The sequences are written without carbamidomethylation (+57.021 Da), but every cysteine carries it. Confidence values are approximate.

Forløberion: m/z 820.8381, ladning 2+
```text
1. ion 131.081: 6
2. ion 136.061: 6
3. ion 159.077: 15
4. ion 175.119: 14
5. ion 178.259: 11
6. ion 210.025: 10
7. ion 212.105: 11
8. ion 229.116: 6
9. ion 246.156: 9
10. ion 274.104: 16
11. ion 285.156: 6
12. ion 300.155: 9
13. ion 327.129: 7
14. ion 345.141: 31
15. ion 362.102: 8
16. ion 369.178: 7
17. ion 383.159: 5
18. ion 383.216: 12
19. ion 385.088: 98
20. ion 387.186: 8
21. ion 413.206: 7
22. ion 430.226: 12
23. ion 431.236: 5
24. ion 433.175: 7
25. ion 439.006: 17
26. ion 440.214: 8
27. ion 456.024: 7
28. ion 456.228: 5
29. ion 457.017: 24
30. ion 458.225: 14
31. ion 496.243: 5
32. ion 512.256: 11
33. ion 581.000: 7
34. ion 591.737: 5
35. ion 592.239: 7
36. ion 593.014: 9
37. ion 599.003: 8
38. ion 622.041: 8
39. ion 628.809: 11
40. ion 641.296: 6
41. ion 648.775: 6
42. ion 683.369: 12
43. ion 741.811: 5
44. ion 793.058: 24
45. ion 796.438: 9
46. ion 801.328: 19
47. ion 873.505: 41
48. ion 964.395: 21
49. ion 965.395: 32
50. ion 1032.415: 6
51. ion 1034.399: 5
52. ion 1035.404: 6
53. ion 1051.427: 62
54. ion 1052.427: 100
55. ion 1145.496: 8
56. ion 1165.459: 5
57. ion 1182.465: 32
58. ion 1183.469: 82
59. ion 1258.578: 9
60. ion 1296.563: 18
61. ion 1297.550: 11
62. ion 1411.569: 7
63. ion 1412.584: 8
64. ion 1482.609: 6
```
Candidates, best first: none found
Observed mass: 1639.662 Da

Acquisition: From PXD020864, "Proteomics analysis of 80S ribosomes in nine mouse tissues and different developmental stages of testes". The sample was sourced from Mus musculus. The sample: material: kidney; time: adult; extract: 80S ribosome (monosome) proteins. Digestion protease: trypsin. Instrument: Orbitrap Fusion Lumos (fragmentation by HCD).